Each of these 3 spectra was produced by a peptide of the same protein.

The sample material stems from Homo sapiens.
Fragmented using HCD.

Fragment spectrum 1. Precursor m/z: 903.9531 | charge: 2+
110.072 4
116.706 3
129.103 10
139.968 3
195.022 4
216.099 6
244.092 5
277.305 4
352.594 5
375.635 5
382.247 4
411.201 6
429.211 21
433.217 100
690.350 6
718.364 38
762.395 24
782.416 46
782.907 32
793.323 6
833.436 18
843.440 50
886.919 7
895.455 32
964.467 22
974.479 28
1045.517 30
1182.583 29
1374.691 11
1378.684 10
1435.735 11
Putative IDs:
1) NEKGPVHAMPVVDSGNR: 0.99
Fragment annotation: 433.217: y4, 843.440: y8, 782.416: y15 2+, 718.364: y14 2+, 895.455: precursor-NH3 2+, 1045.517: y10, 1182.583: y11, 974.479: y9, 762.395: b7, 964.467: b9, 429.211: b4, 833.436: b8, 1374.691: b13, 1435.735: y14, 1378.684: y13, 411.201: b4-H2O, 216.099: a2, 244.092: b2, 382.247: internal-KGPV, 110.072: Imm-H

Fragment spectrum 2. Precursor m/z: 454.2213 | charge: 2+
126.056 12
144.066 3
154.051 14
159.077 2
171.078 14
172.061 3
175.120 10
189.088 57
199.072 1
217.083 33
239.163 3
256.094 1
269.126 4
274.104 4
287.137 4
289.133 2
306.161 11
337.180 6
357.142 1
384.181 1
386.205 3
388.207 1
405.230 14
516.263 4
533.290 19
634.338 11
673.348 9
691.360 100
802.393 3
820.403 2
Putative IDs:
1) SEGTQVMR: 0.99
Fragment annotation: 691.360: y6, 189.088: a2, 217.083: b2, 533.290: y4, 405.230: y3, 306.161: y2, 634.338: y5, 175.120: y1, 673.348: y6-H2O, 337.180: y6-H2O 2+, 287.137: internal-GTQ, 274.104: b3, 269.126: internal-GTQ-H2O, 516.263: y4-NH3, 802.393: y7-H2O, 386.205: internal-GTQV, 159.077: internal-GT, 289.133: y2-NH3, 820.403: y7, 256.094: b3-H2O, 388.207: y3-NH3, 199.072: b2-H2O, 357.142: b4-H2O

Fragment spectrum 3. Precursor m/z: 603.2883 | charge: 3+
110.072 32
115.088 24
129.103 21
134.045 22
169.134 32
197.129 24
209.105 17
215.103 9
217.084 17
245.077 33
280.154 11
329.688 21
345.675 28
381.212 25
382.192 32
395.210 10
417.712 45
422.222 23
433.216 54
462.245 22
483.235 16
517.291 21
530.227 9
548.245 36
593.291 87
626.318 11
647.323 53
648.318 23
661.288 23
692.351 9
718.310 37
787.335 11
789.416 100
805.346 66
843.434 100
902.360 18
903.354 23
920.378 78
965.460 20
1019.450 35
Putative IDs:
1) GPVHAMPVVDSGNRQED: 0.99
Fragment annotation: 789.416: b8, 593.291: b6, 920.378: y8, 805.346: y7, 718.310: y6, 1019.450: y9, 245.077: y2-H2O, 110.072: Imm-H, 169.134: internal-PV-CO, 345.675: b7 2+, 197.129: internal-PV, 661.288: y5, 903.354: y8-NH3, 134.045: y1, 462.245: b5, 902.360: y8-H2O, 209.105: internal-HA, 787.335: y7-H2O, 395.210: b8 2+, 530.227: y4-NH3, 215.103: internal-VD

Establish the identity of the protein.
PDCD10 and GCKIII kinases-associated protein 1 (PGCKA1, Q8IY42).

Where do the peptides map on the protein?
SEGTQVMR (152-159), NEKGPVHAMPVVDSGNR (256-272), GPVHAMPVVDSGNRQED (259-275).

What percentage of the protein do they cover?
The protein has 314 residues and they cover 28 of them (9%).